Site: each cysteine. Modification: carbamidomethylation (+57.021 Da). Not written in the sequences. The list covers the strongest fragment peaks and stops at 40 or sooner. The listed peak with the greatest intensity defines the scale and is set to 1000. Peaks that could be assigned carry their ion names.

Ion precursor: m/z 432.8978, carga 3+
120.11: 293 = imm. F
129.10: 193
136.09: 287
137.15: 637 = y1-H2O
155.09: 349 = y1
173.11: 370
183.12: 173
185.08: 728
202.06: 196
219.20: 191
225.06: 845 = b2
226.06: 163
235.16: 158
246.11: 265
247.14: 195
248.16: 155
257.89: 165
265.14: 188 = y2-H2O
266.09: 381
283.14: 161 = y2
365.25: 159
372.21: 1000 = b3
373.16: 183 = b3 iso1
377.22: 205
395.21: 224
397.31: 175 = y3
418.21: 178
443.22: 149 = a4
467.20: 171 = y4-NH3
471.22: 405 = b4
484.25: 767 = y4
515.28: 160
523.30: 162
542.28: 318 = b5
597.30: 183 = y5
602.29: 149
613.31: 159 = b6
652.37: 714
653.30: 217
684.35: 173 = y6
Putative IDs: {"SHFVAASLSNQK(+8)": "high, 99%"}
PTMs: a heavy SILAC label on K12 | Elemental formula: C50[13C]6H89N15[15N]2O18 | Calculated monoisotopic mass: 1295.6713 Da | Precursor mass error: +0.2 ppm | Intensity explained: 52% | Bonds covered: 10 of 11 | Protein match: ATP-dependent RNA helicase DDX42 (DDX42, Q86XP3) | Protein's organism: Homo sapiens

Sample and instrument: Biological source: Homo sapiens. The measurements were made on Orbitrap Fusion. Fragment m/z values are accurate only to about 0.5.